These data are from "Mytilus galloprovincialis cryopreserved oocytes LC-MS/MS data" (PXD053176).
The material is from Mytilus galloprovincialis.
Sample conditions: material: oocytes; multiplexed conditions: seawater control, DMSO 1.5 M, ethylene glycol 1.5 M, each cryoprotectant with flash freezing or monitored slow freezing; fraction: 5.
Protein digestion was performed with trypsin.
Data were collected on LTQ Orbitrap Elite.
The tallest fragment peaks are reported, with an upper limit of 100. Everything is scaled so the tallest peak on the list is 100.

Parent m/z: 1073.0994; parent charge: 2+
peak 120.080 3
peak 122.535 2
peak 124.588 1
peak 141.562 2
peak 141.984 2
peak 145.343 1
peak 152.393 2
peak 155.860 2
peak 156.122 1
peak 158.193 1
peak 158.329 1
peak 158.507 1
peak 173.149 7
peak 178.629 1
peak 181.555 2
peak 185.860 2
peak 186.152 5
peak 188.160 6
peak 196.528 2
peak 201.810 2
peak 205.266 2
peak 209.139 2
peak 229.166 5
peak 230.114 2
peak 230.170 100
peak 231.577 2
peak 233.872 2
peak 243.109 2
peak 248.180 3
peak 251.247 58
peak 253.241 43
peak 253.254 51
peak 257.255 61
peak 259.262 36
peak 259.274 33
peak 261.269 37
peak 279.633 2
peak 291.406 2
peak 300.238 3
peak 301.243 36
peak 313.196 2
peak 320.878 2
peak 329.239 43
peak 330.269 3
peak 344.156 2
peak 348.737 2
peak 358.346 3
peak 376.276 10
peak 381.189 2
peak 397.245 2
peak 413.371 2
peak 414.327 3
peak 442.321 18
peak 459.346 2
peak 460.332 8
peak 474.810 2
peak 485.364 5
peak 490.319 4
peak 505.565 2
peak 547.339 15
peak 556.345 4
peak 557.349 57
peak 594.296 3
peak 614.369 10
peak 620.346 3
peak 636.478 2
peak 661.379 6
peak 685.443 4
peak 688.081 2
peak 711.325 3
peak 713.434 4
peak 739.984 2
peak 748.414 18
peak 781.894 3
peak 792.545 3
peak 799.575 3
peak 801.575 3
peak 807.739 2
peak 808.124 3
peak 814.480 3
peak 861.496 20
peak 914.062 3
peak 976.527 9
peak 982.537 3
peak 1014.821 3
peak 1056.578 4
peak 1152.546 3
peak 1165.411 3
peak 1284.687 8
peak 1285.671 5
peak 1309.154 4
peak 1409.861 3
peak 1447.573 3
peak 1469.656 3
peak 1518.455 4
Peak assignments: 376.276 = y1 +K[TMT6plex], 490.319 = y2 +N, 547.339 = y3 +G, 661.379 = y4 +N, 748.414 = y5 +S, 861.496 = y6 +I, 976.527 = y7 +D, 329.239 = b1 +[TMT6plex]-V, 442.321 = b2 +L, 557.349 = b3 +N[Deamidated], 614.369 = b4 +G, 713.434 = b5 +V, 814.480 = b6 +T, 1056.578 = b8 +QN, 1284.687 = b10 +LD, 301.243 = a1, 414.327 = a2, 685.443 = a5, 344.156 = TQN internal, 230.170 = cleaved tag
Call: [TMT6plex]-VLN[Deamidated]GVTQNLDISNGNK[TMT6plex]
How sure: confident, 99%
Close rivals: none found
Monoisotopic mass: 2144.1843 Da; Intensity explained: 43%; Backbone bonds with an ion: 14 of 15; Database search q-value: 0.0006; Protein match: Hemicentin (MGAL_10B047027, A0A8B6FU41); Position in protein: 1279-1294; Taxon: Mytilus galloprovincialis; Residues the ladder does not order: Q7-N8